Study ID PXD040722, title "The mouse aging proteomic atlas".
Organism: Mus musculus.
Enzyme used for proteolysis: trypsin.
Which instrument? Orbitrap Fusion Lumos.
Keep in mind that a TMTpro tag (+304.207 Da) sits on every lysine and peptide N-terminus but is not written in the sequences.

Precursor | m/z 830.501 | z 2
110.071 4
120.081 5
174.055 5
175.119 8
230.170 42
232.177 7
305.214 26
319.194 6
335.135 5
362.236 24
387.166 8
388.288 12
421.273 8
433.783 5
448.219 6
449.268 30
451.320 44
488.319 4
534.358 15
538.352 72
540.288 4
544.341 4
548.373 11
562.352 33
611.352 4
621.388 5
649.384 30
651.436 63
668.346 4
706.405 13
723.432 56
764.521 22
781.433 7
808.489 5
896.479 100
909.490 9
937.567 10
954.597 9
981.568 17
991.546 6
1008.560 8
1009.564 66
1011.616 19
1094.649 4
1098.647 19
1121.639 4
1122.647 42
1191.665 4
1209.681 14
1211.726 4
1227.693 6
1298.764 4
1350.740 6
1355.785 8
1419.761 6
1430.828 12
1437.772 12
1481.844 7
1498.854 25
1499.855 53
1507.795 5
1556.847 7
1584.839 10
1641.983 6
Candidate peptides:
- GSLSGW[+3.9949]ILSK	probable
Modifications: oxidation to kynurenine on W6
Theoretical neutral mass: 1658.9853 Da
Intensity explained: 65%
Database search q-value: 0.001
Protein's organism: Mus musculus
Order taken from the database: none
Peak assignments:
451.320: y(1)
538.352: y(2)
651.436: y(3)
764.521: y(4)
954.597: y(5)
1011.616: y(6)
1098.647: y(7)
1211.726: y(8)
1298.764: y(9)
362.236: b(1)
449.268: b(2)
562.352: b(3)
649.384: b(4)
706.405: b(5)
896.479: b(6)
1009.564: b(7)
1122.647: b(8)
1209.681: b(9)
937.567: y(5)-NH3
544.341: b(3)-H2O
991.546: b(7)-H2O
1191.665: b(9)-H2O
421.273: a(2)
534.358: a(3)
621.388: a(4)
981.568: a(7)
1094.649: a(8)
335.135: int. SGW[+3.9949]
448.219: int. LSGW[+3.9949]
305.214: tag ion